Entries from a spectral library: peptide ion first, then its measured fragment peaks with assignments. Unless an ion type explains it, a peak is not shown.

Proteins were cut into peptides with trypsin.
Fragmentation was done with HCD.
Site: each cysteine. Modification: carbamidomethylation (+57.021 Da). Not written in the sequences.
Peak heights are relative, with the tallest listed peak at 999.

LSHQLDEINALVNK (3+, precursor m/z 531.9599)
110.072 414 H immonium / 129.103 435 y1-H2O / 130.087 139 y1-NH3 / 147.113 292 y1 / 157.134 136 int AL-CO / 158.092 164 int NA-CO
173.129 145 a2 / 183.113 84 b2-H2O / 185.129 118 int AL / 185.165 118 int LV-CO / 186.088 245 int NA / 201.124 133 b2
213.160 104 int LV / 214.119 79 int VN / 217.082 61 int DE-CO / 225.099 184 int SH / 228.136 119 int IN / 243.145 99 y2-H2O
244.129 217 y2-NH3 / 245.078 96 int DE / 261.156 885 y2 / 266.125 215 int HQ / 284.198 77 int ALV / 299.172 545 int INA
320.171 122 b3-H2O / 335.149 96 int SHQ-H2O / 338.183 254 b3 / 339.169 73 b6-NH3++ / 343.198 65 y3-NH3 / 347.680 136 b6++
353.156 205 int SHQ / 360.225 618 y3 / 398.242 95 int NALV / 412.201 67 b7++ / 466.242 482 b4 / 473.310 357 y4
494.236 185 int HQLD / 544.346 419 y5 / 579.325 215 b5 / 641.366 154 y6-NH3 / 658.389 782 y6 / 676.345 68 b6-H2O
771.471 89 y7 / 805.382 126 b7-H2O / 823.395 999 b7 / 936.479 114 b8
Estimated confidence: firm, 99%

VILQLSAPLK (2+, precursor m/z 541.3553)
84.045 205 Q-NH3 immonium / 84.082 123 K-NH3 immonium / 86.097 999 L/I immonium / 101.072 109 Q immonium / 129.103 112 y1-H2O / 130.087 77 y1-NH3
147.113 111 y1 / 185.165 251 a2 / 213.160 122 b2 / 249.161 40 y5-H2O++ / 260.198 26 y2 / 355.235 13 int ILQ
357.251 124 y3 / 369.731 17 y7-H2O++ / 428.289 22 y4 / 515.323 42 y5 / 628.406 51 y6 / 739.434 26 y7-NH3
756.468 34 y7 / 869.549 70 y8
Estimated confidence: firm, 99%

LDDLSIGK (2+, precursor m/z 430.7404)
60.045 30 S immonium / 84.082 77 K-NH3 immonium / 86.097 999 L/I immonium / 88.040 12 D immonium / 129.103 91 y1-H2O / 130.087 60 y1-NH3
147.113 81 y1 / 201.123 51 a2 / 204.135 52 y2 / 229.118 33 b2 / 317.218 23 y3 / 344.145 22 b3
404.251 18 y4 / 517.337 12 y5 / 632.362 31 y6
Estimated confidence: firm, 99%

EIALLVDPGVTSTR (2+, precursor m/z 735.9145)
102.055 27 a1 / 155.082 16 int PG / 157.134 32 int IA-CO / 158.093 12 y1-NH3 / 173.129 15 int VT-CO / 175.119 62 y1
185.129 80 int IA / 185.165 18 int LV-CO / 199.181 42 int LL-CO / 201.124 18 int VT / 213.160 18 int LV / 215.139 237 a2
225.124 44 b2-H2O / 227.176 40 int LL / 243.134 184 b2 / 254.150 12 int PGV / 296.161 119 b3-H2O / 298.213 81 int IAL
314.171 284 b3 / 328.188 13 int LVD / 359.200 11 y7++ / 363.201 16 y3 / 397.282 15 int ALLV / 399.261 45 a4
409.245 65 b4-H2O / 427.256 149 b4 / 447.223 10 y4-NH3 / 464.246 33 y4 / 512.349 16 a5 / 522.329 19 b5-H2O
540.338 29 b5 / 620.335 18 y6 / 699.381 15 y7-H2O / 700.367 28 y7-NH3 / 717.390 999 y7 / 815.397 12 y8-NH3
832.417 167 y8 / 931.486 190 y9 / 1044.572 160 y10 / 1228.687 54 y12
Estimated confidence: firm, 99%